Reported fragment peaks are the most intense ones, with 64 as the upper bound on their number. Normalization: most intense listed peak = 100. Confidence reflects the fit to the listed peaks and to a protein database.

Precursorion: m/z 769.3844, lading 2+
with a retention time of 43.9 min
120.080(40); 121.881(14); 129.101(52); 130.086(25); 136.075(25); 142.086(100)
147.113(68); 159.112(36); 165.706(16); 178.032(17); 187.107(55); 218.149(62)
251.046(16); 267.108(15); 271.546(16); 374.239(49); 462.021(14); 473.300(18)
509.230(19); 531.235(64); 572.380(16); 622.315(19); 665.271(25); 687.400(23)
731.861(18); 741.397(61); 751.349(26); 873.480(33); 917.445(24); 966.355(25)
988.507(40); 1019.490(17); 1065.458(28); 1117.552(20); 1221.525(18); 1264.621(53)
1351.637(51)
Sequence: K(cm)SFEDWDVVGVAK, 75%
Precursor neutral mass: 1536.754 Da
Fragment ions:
120.080(40) <F immonium>; 121.881(14) <n/a>; 129.101(52) <y_1-18>; 130.086(25) <y_1-17>; 136.075(25) <n/a>; 142.086(100) <n/a>
147.113(68) <y_1>; 159.112(36) <a_1>; 165.706(16) <n/a>; 178.032(17) <n/a>; 187.107(55) <n/a>; 218.149(62) <y_2>
251.046(16) <n/a>; 267.108(15) <n/a>; 271.546(16) <n/a>; 374.239(49) <y_4>; 462.021(14) <n/a>; 473.300(18) <y_5>
509.230(19) <n/a>; 531.235(64) <n/a>; 572.380(16) <y_6>; 622.315(19) <n/a>; 665.271(25) <b_5>; 687.400(23) <y_7>
731.861(18) <n/a>; 741.397(61) <n/a>; 751.349(26) <n/a>; 873.480(33) <y_8>; 917.445(24) <n/a>; 966.355(25) <n/a>
988.507(40) <y_9>; 1019.490(17) <n/a>; 1065.458(28) <b_8>; 1117.552(20) <y_10>; 1221.525(18) <b_10>; 1264.621(53) <y_11>
1351.637(51) <y_12>

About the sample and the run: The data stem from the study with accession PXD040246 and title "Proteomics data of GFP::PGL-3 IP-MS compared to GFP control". The sample derives from Caenorhabditis elegans. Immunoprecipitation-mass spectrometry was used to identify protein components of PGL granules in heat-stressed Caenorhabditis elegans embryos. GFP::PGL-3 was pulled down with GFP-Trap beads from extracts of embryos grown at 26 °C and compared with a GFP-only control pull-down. Conditions of this sample: material: embryos; treatment: heat stress (26 °C); extract: GFP-Trap immunoprecipitation. Peptides were produced with trypsin as the protease. Fragmentation was carried out by HCD, with Orbitrap Exploris 480 as the instrument.